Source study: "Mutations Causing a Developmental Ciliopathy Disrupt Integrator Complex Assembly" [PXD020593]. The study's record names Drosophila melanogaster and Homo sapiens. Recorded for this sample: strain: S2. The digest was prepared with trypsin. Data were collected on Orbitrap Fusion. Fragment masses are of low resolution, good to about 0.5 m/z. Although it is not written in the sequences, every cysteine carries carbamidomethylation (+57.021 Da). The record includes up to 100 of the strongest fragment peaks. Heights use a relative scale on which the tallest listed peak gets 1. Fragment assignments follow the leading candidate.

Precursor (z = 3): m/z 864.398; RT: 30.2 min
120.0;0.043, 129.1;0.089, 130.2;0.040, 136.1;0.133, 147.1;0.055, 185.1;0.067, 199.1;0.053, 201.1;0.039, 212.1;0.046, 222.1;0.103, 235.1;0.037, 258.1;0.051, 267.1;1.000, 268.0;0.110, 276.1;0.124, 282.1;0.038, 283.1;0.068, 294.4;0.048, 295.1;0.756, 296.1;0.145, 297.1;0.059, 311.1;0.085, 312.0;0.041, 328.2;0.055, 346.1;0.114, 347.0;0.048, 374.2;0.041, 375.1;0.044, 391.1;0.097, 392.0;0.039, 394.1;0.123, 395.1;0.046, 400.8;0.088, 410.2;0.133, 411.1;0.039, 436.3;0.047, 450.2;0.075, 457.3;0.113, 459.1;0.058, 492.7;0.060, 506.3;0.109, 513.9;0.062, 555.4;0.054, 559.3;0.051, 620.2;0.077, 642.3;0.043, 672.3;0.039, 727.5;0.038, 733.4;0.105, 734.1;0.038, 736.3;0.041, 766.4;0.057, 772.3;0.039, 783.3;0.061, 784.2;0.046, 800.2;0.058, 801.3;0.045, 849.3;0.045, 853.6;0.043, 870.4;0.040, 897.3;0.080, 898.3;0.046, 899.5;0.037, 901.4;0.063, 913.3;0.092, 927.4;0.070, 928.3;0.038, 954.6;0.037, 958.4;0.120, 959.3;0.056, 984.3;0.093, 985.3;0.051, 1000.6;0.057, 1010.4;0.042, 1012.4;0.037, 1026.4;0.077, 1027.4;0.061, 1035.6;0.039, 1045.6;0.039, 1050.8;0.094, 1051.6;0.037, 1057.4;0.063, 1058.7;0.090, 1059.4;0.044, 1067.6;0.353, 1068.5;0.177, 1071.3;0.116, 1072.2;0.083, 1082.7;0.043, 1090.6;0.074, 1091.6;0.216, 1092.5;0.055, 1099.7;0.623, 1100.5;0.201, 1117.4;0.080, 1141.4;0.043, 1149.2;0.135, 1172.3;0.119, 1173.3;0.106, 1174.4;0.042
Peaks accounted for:
- 120.0: imm F
- 129.1: y1-H2O+
- 136.1: imm Y
- 147.1: y1+
- 258.1: y2-H2O+
- 267.1: a2+
- 276.1: y2+
- 295.1: b2+
- 311.1: y5++
- 374.2: y3-NH3+
- 391.1: y3+
- 394.1: b3+
- 395.1: b3+ isotope
- 506.3: y4+
- 620.2: y5+
- 733.4: y19+++
- 783.3: y6+
- 870.4: y15++
- 897.3: y7+
- 898.3: y7+ isotope
- 984.3: y8+
- 985.3: y8+ isotope
- 1000.6: y17++
- 1050.8: y18++
- 1071.3: y9+
- 1072.2: y9+ isotope
- 1099.7: y19++
- 1149.2: y20++
- 1172.3: y10+
- 1173.3: y10+ isotope
Top hit: MYVPTM(ox)IFGHLLTSSNYNDDEK - near certain
Molecular formula: C114H171N27O38S2
Monoisotopic mass: 2590.1720 Da
Explained intensity: 49%
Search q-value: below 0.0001
Protein: DNA topoisomerase 2 (Top2, P15348)
Species: Drosophila melanogaster
Neutral mass: 2590.172 Da
Stretches of unproven order: M1-Y2, M6-I7, F8-L12